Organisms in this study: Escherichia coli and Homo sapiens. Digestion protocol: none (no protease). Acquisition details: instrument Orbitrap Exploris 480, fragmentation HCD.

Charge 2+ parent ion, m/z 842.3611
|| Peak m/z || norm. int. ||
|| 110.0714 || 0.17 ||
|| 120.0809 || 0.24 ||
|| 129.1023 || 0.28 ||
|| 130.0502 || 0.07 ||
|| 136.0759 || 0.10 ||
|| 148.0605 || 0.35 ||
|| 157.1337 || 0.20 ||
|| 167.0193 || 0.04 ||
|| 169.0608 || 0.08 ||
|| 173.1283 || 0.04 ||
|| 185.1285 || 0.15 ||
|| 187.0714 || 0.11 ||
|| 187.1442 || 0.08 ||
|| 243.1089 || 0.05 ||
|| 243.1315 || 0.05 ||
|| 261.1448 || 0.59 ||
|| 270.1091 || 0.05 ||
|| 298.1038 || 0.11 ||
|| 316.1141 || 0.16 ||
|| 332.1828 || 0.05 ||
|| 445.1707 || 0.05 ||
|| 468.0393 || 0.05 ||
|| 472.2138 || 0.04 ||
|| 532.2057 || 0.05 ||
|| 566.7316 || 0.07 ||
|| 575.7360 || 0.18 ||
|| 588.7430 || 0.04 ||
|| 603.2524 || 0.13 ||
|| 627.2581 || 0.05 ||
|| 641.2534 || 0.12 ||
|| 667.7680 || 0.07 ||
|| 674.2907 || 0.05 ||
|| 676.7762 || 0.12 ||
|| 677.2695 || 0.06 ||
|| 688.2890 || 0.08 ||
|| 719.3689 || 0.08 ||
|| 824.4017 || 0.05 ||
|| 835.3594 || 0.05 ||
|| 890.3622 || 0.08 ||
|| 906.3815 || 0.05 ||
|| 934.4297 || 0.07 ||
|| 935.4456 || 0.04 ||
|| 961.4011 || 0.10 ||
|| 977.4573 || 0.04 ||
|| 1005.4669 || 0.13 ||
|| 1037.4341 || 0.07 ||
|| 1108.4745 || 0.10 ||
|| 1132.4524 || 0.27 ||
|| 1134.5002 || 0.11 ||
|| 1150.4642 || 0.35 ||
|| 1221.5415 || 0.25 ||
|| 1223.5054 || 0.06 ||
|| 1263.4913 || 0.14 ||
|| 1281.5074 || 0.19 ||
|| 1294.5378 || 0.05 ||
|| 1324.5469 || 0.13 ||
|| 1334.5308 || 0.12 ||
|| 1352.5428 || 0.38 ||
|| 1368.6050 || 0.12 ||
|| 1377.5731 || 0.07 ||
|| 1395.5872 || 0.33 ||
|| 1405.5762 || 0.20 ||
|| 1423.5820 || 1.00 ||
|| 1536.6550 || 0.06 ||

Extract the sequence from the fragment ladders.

The precursor's neutral mass is 1682.708 Da, given m/z 842.3611 and charge 2+.

From a start of water plus a proton (19.018), the y ions read from the C-terminal end:
y1 148.0605: +129.0427 = E
y2 261.1448: +113.0843 = L/I
y3 332.1828: +71.0380 = A
y 934.4297: +602.2469 = residues left unassigned
y 1005.4669: +71.0372 = A
y 1134.5002: +129.0333 = E
y 1221.5415: +87.0413 = S
y 1368.6050: +147.0635 = F
The whole peptide (MH+) lies 315.11 above the last y ion, matching a mass that would fit E + W

We read the b series from the N-terminus, starting from a proton (1.007):
b 187.0714: +186.0641 = a mass that would fit W, or A + D, or E + G
b 316.1141: +129.0427 = E
b 1150.4642: +834.3501 = residues left unassigned
b 1281.5074: +131.0432 = M
b 1352.5428: +71.0354 = A
b 1423.5820: +71.0392 = A
b 1536.6550: +113.0730 = L/I
End of the b ladder to MH+ - H2O: 129.05 = E

Between the cleavages of b 1150.4642 and y 934.4297, by the precursor mass: 400.17 = residues left unassigned

Partial sequence: [186.0641 Da]EFSEA[400.17 Da]MAALE. L is written for L/I.

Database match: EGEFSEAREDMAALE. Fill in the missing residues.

The gap of 186.0641 is EG, calculated 186.064.
The gap of 400.17 is RED, calculated 400.171.
Whole peptide: calculated 1682.709 Da, measured 1682.708.

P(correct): 99%
Annotation: 120.0809 is immonium F, 130.0502 is y_1-H2O, 148.0605 is y_1, 157.1337 is internal AL-CO, 169.0608 is b_2-H2O, 185.1285 is internal AL, 187.0714 is b_2, 243.1315 is y_2-H2O, 261.1448 is y_2, 298.1038 is b_3-H2O, 316.1141 is b_3, 332.1828 is y_3, 445.1707 is b_4-H2O, 472.2138 is internal ARED, 532.2057 is b_5-H2O, 566.7316 is b_10-H2O^2, 575.7360 is b_10^2, 641.2534 is b_11^2, 667.7680 is b_12-H2O^2, 676.7762 is b_12^2, 934.4297 is y_8, 1005.4669 is y_9, 1132.4524 is b_10-H2O, 1134.5002 is y_10, 1150.4642 is b_10, 1221.5415 is y_11, 1263.4913 is b_11-H2O, 1281.5074 is b_11, 1324.5469 is a_12, 1334.5308 is b_12-H2O, 1352.5428 is b_12, 1368.6050 is y_12, 1395.5872 is a_13, 1405.5762 is b_13-H2O, 1423.5820 is b_13, 1536.6550 is b_14